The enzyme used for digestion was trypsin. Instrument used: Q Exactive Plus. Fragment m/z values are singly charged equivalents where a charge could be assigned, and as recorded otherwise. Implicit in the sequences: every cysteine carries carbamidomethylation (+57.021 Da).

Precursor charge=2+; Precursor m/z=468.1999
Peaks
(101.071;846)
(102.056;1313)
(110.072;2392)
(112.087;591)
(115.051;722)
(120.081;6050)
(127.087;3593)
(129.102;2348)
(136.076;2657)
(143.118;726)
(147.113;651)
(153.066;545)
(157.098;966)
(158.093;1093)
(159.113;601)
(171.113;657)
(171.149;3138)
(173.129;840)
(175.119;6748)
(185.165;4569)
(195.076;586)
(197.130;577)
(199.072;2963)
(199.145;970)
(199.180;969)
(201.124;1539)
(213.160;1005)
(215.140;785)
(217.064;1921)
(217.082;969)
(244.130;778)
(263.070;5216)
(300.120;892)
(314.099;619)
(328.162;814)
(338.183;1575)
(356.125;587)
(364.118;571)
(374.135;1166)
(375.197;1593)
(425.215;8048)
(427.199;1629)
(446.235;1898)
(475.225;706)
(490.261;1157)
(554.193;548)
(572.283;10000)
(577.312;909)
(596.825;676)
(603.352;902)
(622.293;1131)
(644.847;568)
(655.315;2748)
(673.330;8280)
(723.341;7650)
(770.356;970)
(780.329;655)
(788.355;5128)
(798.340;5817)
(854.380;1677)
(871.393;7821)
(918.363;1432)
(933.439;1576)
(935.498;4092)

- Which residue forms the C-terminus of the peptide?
  Residue: arginine (R).

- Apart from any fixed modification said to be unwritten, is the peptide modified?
  Yes, the peptide is modified: oxidation on M1.

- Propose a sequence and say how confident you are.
  M(+15.99)DTFSYR
Confidence in the match: very strong
Other possibilities: none

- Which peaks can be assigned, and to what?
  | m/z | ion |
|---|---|
| 572.28 | y4 |
| 673.33 | y5 |
| 425.22 | y3 |
| 175.12 | y1 |
| 120.08 | imm(F) |
| 263.07 | b2 |
| 788.36 | y6 |
| 199.07 | b2-CH4SO |
| 655.32 | y5-H2O |
| 136.08 | imm(Y) |
| 338.18 | y2 |
| 158.09 | y1-NH3 |
| 217.08 | int(DT) |
| 300.12 | b3-CH4SO |
| 328.16 | y5-H2O++ |
| 112.09 | imm(R-NH3) |
| 364.12 | b3 |

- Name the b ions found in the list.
  b2 and b3.

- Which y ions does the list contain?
  y1, y2, y3, y4, y5 and y6.

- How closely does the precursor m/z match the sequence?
  The calculated value is m/z 468.2000, and the resulting error is -0.2 ppm.